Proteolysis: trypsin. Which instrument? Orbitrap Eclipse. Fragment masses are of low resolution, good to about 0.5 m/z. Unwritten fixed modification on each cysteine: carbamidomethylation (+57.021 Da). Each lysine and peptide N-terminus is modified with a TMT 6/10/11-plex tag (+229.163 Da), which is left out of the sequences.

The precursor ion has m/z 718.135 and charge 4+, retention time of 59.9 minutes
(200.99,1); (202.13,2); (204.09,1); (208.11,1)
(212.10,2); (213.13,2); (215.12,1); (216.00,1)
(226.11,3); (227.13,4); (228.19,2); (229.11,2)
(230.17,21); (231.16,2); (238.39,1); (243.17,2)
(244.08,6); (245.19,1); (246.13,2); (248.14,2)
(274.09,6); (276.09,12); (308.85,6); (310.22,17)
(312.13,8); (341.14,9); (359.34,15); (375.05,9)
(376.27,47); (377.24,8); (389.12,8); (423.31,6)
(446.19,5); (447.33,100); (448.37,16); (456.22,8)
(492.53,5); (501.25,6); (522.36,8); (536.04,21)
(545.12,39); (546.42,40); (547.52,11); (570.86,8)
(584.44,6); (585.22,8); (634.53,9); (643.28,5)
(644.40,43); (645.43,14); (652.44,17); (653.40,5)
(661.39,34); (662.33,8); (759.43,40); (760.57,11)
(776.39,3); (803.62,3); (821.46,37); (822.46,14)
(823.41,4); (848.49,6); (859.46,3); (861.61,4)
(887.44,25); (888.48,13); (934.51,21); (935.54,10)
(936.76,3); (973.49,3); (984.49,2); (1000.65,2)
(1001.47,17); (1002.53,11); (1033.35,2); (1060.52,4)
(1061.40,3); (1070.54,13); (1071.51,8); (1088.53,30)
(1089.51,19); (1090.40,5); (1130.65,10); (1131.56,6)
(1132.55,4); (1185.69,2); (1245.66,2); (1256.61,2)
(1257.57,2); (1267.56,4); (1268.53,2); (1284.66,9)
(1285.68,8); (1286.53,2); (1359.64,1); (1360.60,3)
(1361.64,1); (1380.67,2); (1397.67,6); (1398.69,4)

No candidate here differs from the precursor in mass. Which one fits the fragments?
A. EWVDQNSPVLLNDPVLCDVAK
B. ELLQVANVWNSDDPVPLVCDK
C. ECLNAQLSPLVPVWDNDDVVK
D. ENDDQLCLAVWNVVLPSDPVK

It is A, EWVDQNSPVLLNDPVLCDVAK.

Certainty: 0.99
Annotation:
ion	m/z
y(1)+	376.27
y(2)+	447.33
y(3)+	546.42
y(4)+	661.39
y(5)+	821.46
y(6)+	934.51
y(8)+	1130.65
y(9)+	1245.66
b(3)+	644.40
b(4)+	759.43
b(5)+	887.44
b(6)+	1001.47
b(7)+	1088.53
b(9)+	1284.66
b(10)+	1397.67
b(6)-NH3+	984.49
b(7)-H2O+	1070.54
b(9)-NH3+	1267.56
a(5)+	859.46
a(6)+	973.49
a(7)+	1060.52
b(1)+ or y(1)-NH3+	359.34
b(2)+ or b(7)++	545.12
y(1)+ 13C	377.24
y(2)+ 13C	448.37
y(3)+ 13C	547.52
b(3)+ 13C	645.43
y(4)+ 13C	662.33
b(4)+ 13C	760.57
y(5)+ 13C	822.46
b(5)+ 13C	888.48
y(6)+ 13C	935.54
b(6)+ 13C	1002.53
b(7)+ 13C	1089.51
y(8)+ 13C	1131.56
b(9)-NH3+ 13C	1268.53
b(9)+ 13C	1285.68
b(10)+ 13C	1398.69